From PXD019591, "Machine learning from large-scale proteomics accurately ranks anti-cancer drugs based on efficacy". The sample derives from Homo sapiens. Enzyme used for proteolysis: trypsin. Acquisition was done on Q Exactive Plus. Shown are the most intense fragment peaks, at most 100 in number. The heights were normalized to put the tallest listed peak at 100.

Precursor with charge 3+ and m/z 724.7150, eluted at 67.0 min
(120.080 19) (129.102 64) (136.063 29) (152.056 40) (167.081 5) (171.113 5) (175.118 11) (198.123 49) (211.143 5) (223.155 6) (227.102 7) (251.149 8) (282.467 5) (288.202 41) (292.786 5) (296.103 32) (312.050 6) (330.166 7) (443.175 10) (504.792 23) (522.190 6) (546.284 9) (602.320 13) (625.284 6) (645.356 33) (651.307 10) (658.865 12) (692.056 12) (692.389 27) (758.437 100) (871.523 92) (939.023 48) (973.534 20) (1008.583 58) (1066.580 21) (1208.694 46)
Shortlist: {"KS[Phospho]PESEILSLHLLVEELR": "98%"}
Mods: phosphorylation on S2 | Formula: C93H159N24O33P | Calculated mass: 2171.1239 Da | Mass error: -0.3 ppm | Explained intensity: 79% | Bond coverage: 10 of 17 | Source protein: Microtubule-actin cross-linking factor 1, isoforms 6/7 (MACF1, O94854) | Protein positions: 754-771
Fragment annotation: y1 175.118; b2-H3PO4 198.123; int(LH-CO) 223.155; int(PE) 227.102; int(LH) 251.149; y2 288.202; b2 296.103; int(SEI) 330.166; int(PESE) 443.175; y8++ 504.792; b4 522.190; y4 546.284; b11-H3PO4++ 602.320; y5 645.356; b11++ 651.307; b12-H3PO4++ 658.865; parent-H3PO4+++ 692.056; parent-H3PO4+++ M+1 692.389; y6 758.437; y7 871.523; y16++ 939.023; y17-H3PO4++ 973.534; y8 1008.583; b10-H3PO4 1066.580; y10 1208.694